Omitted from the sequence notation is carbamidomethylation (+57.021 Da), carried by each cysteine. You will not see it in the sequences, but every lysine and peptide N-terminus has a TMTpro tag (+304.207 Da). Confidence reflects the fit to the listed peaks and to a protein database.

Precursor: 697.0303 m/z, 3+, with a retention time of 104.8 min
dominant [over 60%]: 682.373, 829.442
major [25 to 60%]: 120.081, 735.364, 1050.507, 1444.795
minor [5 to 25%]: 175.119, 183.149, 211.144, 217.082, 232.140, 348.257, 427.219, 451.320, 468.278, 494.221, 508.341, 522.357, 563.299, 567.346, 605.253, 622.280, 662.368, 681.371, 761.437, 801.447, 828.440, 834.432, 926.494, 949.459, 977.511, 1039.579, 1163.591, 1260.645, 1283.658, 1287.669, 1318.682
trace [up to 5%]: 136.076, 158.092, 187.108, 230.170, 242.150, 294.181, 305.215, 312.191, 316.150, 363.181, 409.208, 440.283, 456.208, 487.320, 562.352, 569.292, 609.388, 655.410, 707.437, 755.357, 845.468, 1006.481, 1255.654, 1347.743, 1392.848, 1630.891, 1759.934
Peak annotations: 120.081 imm. F | 136.076 imm. Y | 158.092 y1-NH3 | 175.119 y1 | 183.149 int PI-CO | 211.144 int PI | 217.082 int TD | 232.140 y2 | 242.150 int LQ | 294.181 int PIT-H2O | 305.215 tag ion | 312.191 int PIT | 316.150 int TDV | 363.181 y3 | 409.208 y7-NH3²⁺ | 427.219 int PITD | 440.283 a1 | 468.278 b1 | 494.221 y4 | 567.346 b2 | 605.253 y5-NH3 | 622.280 y5 | 682.373 b3 | 735.364 y6 | 801.447 a4 | 829.442 b4 | 834.432 y7 | 926.494 b5 | 949.459 y8 | 1039.579 b6 | 1050.507 y9 | 1163.591 y10 | 1255.654 b8 | 1260.645 y11
Suggested sequence: YVDFPITDVLQMMGR
Posterior probability: 99%
Monoisotopic mass: 2088.0709 Da | Error: -0.9 ppm | Bond coverage: 14 of 14 | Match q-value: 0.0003 | Protein match: Activating signal cointegrator 1 complex subunit 3 (Ascc3, F1LPQ2) | Location: 1675-1689 | Taxon: Rattus norvegicus | Stretches of unproven order: none

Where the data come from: Biological source: Rattus norvegicus. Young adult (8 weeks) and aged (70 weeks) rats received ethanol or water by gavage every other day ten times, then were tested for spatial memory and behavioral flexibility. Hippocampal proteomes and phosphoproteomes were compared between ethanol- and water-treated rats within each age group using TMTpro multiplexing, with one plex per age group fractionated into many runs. Sample conditions: material: hippocampus; time: aged (70 weeks old at start); tmt mix: ethanol gavage and water gavage rats; fraction: 15. Proteins were cut into peptides with trypsin. The mass spectrometer used for acquisition was Q Exactive HF.